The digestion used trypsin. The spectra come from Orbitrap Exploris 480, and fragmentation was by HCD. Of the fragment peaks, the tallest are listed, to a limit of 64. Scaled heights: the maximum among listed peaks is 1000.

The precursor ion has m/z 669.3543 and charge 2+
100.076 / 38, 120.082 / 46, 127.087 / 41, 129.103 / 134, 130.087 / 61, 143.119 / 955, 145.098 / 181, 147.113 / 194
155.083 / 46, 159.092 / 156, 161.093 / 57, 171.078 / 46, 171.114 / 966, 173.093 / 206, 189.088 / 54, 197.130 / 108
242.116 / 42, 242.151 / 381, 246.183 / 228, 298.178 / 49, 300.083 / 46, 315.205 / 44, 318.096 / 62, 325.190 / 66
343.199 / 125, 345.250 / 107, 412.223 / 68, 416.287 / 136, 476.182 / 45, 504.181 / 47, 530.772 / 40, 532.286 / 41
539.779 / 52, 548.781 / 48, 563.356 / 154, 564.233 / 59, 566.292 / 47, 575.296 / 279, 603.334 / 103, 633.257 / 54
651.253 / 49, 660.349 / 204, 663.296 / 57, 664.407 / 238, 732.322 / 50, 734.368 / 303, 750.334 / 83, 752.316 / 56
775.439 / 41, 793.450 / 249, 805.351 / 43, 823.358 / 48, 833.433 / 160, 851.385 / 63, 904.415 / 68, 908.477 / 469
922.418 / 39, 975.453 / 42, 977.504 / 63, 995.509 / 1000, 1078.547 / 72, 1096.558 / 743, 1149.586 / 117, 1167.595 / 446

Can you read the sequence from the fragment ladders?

For precursor m/z 669.3543 and charge 2+: neutral mass 1336.694 Da.

The y series is read from the C-terminus and starts from water plus a proton (19.018):
y1 147.113: +128.095 = K
y2 246.183: +99.070 = V
y3 345.250: +99.067 = V
y4 416.287: +71.037 = A
y5 563.356: +147.069 = F
y6 664.407: +101.051 = T
y7 793.450: +129.043 = E
y8 908.477: +115.027 = D
y9 995.509: +87.032 = S
y10 1096.558: +101.049 = T
y11 1167.595: +71.037 = A
Difference between MH+ and the last y ion: 170.11 = a gap that could be A + V, or G + L/I

b series read N-terminus first; origin at a proton (1.007):
b2 171.114: +170.107 = a gap that could be A + V, or G + L/I
b3 242.151: +71.037 = A
b4 343.199: +101.048 = T
b? 922.418: +579.219 = residues not identified by this step

That gives (170.107 Da)ATSDETFAVVK; these steps do not settle the rest.

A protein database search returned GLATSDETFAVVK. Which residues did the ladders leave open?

The gap of 170.107 is GL, calculated 170.106.
The peptide's calculated mass is 1336.687 Da.

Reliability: 99%
Annotation:
  120.08 imm F
  129.10 y1-H2O
  130.09 y1-NH3
  143.12 a2
  145.10 int AT-CO
  147.11 y1
  155.08 int AT-H2O
  161.09 int TS-CO
  171.08 int TS-H2O
  171.11 b2
  173.09 int AT
  189.09 int TS
  242.15 b3
  246.18 y2
  315.21 a4
  325.19 b4-H2O
  343.20 b4
  345.25 y3
  412.22 b5-H2O
  416.29 y4
  539.78 y10-H2O²⁺
  548.78 y10²⁺
  563.36 y5
  575.30 y11-H2O²⁺
  660.35 parent-H2O²⁺
  664.41 y6
  775.44 y7-H2O
  793.45 y7
  904.42 b9-H2O
  908.48 y8
  922.42 b9
  975.45 b10-H2O
  977.50 y9-H2O
  995.51 y9
  1078.55 y10-H2O
  1096.56 y10
  1149.59 y11-H2O
  1167.60 y11